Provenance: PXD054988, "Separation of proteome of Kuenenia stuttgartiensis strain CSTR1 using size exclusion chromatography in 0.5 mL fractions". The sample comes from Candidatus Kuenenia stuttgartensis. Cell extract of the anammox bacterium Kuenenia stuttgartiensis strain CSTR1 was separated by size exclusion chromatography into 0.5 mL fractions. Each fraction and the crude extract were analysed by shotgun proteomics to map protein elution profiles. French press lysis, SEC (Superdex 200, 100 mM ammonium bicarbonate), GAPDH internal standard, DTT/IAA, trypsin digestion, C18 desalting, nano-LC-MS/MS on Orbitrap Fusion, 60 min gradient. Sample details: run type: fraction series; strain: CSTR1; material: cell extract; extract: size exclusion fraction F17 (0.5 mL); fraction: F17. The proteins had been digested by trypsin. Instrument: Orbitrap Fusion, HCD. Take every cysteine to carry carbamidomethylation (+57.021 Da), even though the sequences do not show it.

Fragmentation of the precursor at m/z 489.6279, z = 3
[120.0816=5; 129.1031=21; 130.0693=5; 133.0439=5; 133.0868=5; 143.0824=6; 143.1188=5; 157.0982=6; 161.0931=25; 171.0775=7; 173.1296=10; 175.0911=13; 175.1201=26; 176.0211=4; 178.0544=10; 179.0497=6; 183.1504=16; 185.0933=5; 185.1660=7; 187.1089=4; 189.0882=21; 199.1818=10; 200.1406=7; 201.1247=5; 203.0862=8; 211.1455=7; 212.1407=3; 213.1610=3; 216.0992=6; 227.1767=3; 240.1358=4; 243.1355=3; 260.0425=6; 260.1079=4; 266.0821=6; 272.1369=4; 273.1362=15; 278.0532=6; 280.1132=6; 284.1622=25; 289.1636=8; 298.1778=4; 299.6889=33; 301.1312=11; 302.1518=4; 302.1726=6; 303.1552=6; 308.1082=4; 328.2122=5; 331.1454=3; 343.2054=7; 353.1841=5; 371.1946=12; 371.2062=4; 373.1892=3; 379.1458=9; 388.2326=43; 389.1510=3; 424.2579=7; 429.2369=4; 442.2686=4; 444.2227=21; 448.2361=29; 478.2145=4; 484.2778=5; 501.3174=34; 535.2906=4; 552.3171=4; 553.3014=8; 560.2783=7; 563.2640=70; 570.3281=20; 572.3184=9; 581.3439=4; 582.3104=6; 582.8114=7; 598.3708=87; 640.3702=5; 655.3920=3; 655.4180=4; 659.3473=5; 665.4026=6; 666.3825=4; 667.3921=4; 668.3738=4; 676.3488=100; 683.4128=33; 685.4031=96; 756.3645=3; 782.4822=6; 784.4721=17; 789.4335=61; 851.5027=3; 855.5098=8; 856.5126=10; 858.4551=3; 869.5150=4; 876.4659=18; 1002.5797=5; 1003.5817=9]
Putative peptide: AKIEQLVSPIVNR (firm)
Chemical formula: C65H115N19O19
Calculated mass: 1465.8617 Da
Precursor mass error: +0.1 ppm
Bond coverage: 10 of 12
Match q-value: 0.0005
From protein: Chaperone protein DnaK (hsp70, Q1Q6N6)
Residues: 279-291
Species: Kuenenia stuttgartiensis
Observed mass: 1465.862 Da
Order taken from the database: A1-K2, I3-E4
Ions assigned:
175.1201 → y1
200.1406 → b2
272.1369 → y2-17
284.1622 → int. VSP
289.1636 → y2
298.1778 → int. SPI
299.6889 → y5^2+
343.2054 → y6^2+
353.1841 → int. IEQ-18
371.1946 → int. IEQ
371.2062 → y3-17
388.2326 → y3
424.2579 → b4-18
442.2686 → b4
484.2778 → int. IEQL
501.3174 → y4
552.3171 → b5-18
553.3014 → b5-17
570.3281 → b5
581.3439 → y5-17
598.3708 → y5
655.4180 → a6
665.4026 → b6-18
666.3825 → b6-17
667.3921 → y6-18
668.3738 → y6-17
683.4128 → b6
685.4031 → y6
782.4822 → b7
784.4721 → y7
851.5027 → b8-18
869.5150 → b8
Probable second peptide in the scan: TSLLDCIR, charge 2, m/z 489.26; its peaks: b2 189.0882, b3 302.1726, y3 448.2361, y4 563.2640, y5 676.3488, y6 789.4335, y7 876.4659